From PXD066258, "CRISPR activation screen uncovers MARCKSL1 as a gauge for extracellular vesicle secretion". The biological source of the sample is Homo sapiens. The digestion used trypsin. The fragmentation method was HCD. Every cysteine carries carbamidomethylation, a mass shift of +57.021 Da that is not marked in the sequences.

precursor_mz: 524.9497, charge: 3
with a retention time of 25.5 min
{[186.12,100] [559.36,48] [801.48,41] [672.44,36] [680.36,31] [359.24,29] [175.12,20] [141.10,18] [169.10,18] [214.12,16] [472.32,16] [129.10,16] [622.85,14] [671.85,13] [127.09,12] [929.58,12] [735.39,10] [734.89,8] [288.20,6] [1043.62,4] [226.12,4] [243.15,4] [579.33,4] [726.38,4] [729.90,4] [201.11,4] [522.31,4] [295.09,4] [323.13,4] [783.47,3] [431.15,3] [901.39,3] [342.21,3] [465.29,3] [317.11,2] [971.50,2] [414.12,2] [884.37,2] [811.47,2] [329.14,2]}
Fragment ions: 175.12 y1, 288.20 y2, 359.24 y3, 472.32 y4, 559.36 y5, 672.44 y6, 801.48 y7, 929.58 y8, 465.29 y8++, 1043.62 y9, 522.31 y9++, 579.33 y10++, 622.85 y11++, 680.36 y12++, 729.90 y13++, 214.12 b2, 329.14 b3, 901.39 b8, 342.21 y3-NH3, 783.47 y7-H2O, 671.85 y12-NH3++, 884.37 b8-NH3, 186.12 a2, 243.15 internal NK, 317.11 internal DSN, 431.15 internal DSNN
Likeliest peptide: NVDSNNKELSIAIR (99%)
Elemental formula: C65H113N21O24
Monoisotopic mass: 1571.8267 Da
Error: +0.3 ppm
Cleavages seen: 13 of 13
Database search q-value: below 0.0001
Protein match: DNA-dependent protein kinase catalytic subunit (PRKDC, P78527)
Taxon: Homo sapiens
Precursor neutral mass: 1571.827 Da
Stretches of unproven order: none